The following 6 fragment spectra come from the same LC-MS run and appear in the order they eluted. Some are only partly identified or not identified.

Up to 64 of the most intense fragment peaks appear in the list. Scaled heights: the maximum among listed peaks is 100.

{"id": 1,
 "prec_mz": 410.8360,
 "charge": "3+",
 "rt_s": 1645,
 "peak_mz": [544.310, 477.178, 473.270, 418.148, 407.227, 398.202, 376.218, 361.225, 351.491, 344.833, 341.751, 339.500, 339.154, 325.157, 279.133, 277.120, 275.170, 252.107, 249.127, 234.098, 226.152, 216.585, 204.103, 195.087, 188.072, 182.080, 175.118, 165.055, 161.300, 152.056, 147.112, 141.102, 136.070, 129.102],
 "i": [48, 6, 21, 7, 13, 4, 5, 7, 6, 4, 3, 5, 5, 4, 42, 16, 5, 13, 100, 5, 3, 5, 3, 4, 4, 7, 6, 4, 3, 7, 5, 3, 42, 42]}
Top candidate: GGHQNS(ph)YKPY
Probability correct: 0.55
Could also be: GGHQNSY(ph)KPY (0.35)
The fragments leave the site open.
From protein: Heterogeneous nuclear ribonucleoprotein D0 (HNRNPD, Q14103)
Residues: 346-355
Peak annotations, taking the likeliest candidate: 182.080: y_1, 279.133: y_2, 407.227: y_3, 252.107: b_3, 234.098: b_3-H2O, 477.178: b_5-NH3

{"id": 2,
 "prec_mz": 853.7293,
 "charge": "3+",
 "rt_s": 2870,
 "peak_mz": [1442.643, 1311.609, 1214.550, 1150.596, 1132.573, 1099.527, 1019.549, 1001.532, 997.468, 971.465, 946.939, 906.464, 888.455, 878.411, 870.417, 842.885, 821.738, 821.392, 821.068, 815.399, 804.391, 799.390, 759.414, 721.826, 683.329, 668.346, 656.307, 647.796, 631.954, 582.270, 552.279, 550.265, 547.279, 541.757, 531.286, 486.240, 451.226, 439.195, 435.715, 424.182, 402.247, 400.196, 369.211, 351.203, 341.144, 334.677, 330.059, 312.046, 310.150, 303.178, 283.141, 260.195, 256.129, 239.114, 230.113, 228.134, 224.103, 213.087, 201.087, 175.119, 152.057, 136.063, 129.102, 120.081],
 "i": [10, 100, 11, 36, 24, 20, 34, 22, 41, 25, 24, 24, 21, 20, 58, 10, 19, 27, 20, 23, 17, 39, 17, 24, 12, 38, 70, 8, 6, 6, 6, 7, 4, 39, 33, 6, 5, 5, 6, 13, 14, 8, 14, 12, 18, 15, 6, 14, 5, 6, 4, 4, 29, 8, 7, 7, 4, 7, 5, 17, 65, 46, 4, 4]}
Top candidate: SS(ph)VLVTHAELMPDQTAMHEVQR
Probability correct: 0.70
Could also be: S(ph)SVLVTHAELMPDQTAMHEVQR (0.25)
The fragments leave the site open.
From protein: DmX-like protein 2 (DMXL2, Q8TDJ6)
Residues: 325-346
Peak annotations, taking the likeliest candidate: 175.119: y_1, 303.178: y_2, 402.247: y_3, 531.286: y_4, 668.346: y_5, 334.677: y_5++, 799.390: y_6, 400.196: y_6++, 870.417: y_7, 435.715: y_7++, 971.465: y_8, 486.240: y_8++, 1099.527: y_9, 550.265: y_9++, 1214.550: y_10, 1311.609: y_11, 656.307: y_11++, 1442.643: y_12, 721.826: y_12++, 842.885: y_14++, 878.411: y_15++, 946.939: y_16++, 997.468: y_17++, 541.757: y_9-NH3++, 647.796: y_11-NH3++, 256.129: b_3-H3PO4, 369.211: b_4-H3PO4, 906.464: b_9-H3PO4, 1019.549: b_10-H3PO4, 1150.596: b_11-H3PO4, 821.068: precursor-H3PO4+++, 201.087: internal AE, 213.087: internal PD, 228.134: internal VQ, 230.113: internal QT, 239.114: internal TH, 310.150: internal THA, 341.144: internal PDQ, 439.195: internal THAE, 451.226: internal HAEL

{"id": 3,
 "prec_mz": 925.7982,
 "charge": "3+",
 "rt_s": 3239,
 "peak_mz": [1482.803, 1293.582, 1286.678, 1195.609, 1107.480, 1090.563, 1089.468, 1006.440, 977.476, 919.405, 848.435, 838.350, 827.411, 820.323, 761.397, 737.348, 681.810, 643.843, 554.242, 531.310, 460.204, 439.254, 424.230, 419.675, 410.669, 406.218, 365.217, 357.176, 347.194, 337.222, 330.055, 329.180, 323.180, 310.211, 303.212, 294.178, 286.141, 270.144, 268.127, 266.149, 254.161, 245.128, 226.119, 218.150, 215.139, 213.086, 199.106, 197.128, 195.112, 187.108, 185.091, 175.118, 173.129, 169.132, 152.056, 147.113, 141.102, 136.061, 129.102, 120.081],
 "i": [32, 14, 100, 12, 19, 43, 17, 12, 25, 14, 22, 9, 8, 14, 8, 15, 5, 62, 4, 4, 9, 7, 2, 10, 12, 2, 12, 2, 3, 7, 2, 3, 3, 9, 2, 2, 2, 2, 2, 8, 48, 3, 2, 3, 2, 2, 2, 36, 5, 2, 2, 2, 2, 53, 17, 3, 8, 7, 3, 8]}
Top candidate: RPSTS(ph)QTVSTPAPVPVIESTEAIEAK
Probability correct: 0.35
Could also be: RPS(ph)TSQTVSTPAPVPVIESTEAIEAK (0.30); RPST(ph)SQTVSTPAPVPVIESTEAIEAK (0.15); another sequence or form (0.20)
The fragments leave the site open.
From protein: Nucleoprotein TPR (TPR, P12270)
Residues: 644-669
Peak annotations, taking the likeliest candidate: 147.113: y_1, 218.150: y_2, 347.194: y_3, 531.310: y_5, 761.397: y_7, 848.435: y_8, 977.476: y_9, 1090.563: y_10, 1286.678: y_12, 643.843: y_12++, 1482.803: y_14, 254.161: b_2, 838.350: b_7, 419.675: b_7++, 1293.582: b_12, 129.102: y_1-H2O, 329.180: y_3-H2O, 323.180: b_3-H2O, 424.230: b_4-H2O, 410.669: b_7-H2O++, 919.405: b_8-H2O, 460.204: b_8-H2O++, 1006.440: b_9-H2O, 1107.480: b_10-H2O, 554.242: b_10-H2O++, 1195.609: b_12-H3PO4, 169.132: internal PV-CO, 185.091: internal PS, 187.108: internal VS, 197.128: internal PV, 199.106: internal TP, 266.149: internal PAP, 268.127: internal PST-H2O, 270.144: internal TPA, 286.141: internal PST, 294.178: internal PVP, 310.211: internal PVI, 357.176: internal STPA, 365.217: internal PAPV, 439.254: internal PVIE

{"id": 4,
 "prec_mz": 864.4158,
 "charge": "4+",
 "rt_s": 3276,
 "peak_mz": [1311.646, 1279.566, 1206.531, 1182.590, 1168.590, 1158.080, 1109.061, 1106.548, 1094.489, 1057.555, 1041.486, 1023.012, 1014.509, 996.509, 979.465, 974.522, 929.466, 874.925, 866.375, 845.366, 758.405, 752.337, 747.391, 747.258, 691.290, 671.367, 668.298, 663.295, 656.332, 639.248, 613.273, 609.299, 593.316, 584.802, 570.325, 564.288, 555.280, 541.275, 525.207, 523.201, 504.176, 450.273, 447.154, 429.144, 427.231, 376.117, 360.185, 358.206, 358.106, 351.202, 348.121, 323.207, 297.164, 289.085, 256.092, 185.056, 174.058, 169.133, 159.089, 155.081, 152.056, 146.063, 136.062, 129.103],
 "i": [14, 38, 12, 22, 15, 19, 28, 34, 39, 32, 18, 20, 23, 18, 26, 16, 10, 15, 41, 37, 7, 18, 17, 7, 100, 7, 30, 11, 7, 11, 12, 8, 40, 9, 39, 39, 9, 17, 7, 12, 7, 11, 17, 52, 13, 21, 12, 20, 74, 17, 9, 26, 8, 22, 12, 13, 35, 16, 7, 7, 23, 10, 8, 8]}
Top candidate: RAS(ph)AGPAPGPVVTAEGLHPSLPSPTGNSTPLGSS(ph)K
Probability correct: 0.55
Could also be: RAS(ph)AGPAPGPVVTAEGLHPSLPSPTGNSTPLGS(ph)SK (0.30)
The fragments leave the site open.
From protein: TBC1 domain family member 10B (TBC1D10B, Q4KMP7)
Residues: 685-719
Peak annotations, taking the likeliest candidate: 668.298: y_6, 613.273: y_12++, 523.201: b_5, 691.290: b_7, 845.366: b_9, 1041.486: b_11, 874.925: b_18++, 129.103: y_1-H2O, 360.185: y_4-H3PO4, 570.325: y_6-H3PO4, 671.367: y_7-H3PO4, 758.405: y_8-H3PO4, 929.466: y_10-H3PO4, 564.288: y_12-H3PO4++, 1311.646: y_14-H3PO4, 656.332: y_14-H3PO4++, 1023.012: y_21-H3PO4++, 1109.061: y_23-H3PO4++, 297.164: b_3-H3PO4, 593.316: b_7-H3PO4, 747.391: b_9-H3PO4, 974.522: b_21-H3PO4++, 1014.509: b_21-H2O++, 1106.548: b_23-H2O++, 663.295: a_7, 155.081: internal GP, 351.202: internal PGPV, 450.273: internal PGPVV

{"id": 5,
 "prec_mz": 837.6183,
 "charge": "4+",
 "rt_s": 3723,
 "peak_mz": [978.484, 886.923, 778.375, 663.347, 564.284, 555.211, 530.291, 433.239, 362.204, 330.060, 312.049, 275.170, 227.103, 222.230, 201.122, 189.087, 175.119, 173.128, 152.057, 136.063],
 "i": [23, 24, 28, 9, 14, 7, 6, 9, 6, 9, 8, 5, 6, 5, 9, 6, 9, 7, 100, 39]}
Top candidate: DRPSES(ph)DELQTIQEDSAATSESLDVMASQK
Probability correct: 0.30
Could also be: DRPS(ph)ESDELQTIQEDSAATSESLDVMASQK (0.25); DRPSESDELQTIQEDS(ph)AATSESLDVMASQK (0.10); DRPSESDELQTIQEDSAATS(ph)ESLDVMASQK (0.05); another sequence or form (0.30)
The fragments leave the site open.
Peak annotations, taking the likeliest candidate: 275.170: y_2, 362.204: y_3, 433.239: y_4, 564.284: y_5, 663.347: y_6, 778.375: y_7, 978.484: y_9, 555.211: b_9++

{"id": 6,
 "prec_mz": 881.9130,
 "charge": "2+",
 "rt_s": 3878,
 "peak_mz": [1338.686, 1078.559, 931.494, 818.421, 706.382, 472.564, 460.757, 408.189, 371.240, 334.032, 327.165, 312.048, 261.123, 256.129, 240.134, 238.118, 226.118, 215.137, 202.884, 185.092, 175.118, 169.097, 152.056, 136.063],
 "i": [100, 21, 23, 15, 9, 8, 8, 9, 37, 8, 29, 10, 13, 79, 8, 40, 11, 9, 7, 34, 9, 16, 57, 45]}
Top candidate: SPAAPYFLGSSFS(ph)PVR
Probability correct: 0.65
Could also be: SPAAPYFLGS(ph)SFSPVR (0.20); SPAAPYFLGSS(ph)FSPVR (0.15)
The fragments leave the site open.
From protein: Wee1-like protein kinase (WEE1, P30291)
Residues: 127-142
Peak annotations, taking the likeliest candidate: 175.118: y_1, 371.240: y_3, 185.092: b_2, 256.129: b_3, 327.165: b_4, 818.421: y_8-H3PO4, 931.494: y_9-H3PO4, 1078.559: y_10-H3PO4, 1338.686: y_12-H3PO4, 238.118: b_3-H2O, 169.097: internal PA, 240.134: internal PAA, 261.123: internal PY, 408.189: internal PYF

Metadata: The sample comes from Homo sapiens. The sample: material: cancer cell line. The peptides result from digestion with trypsin. Acquired on Q Exactive Plus.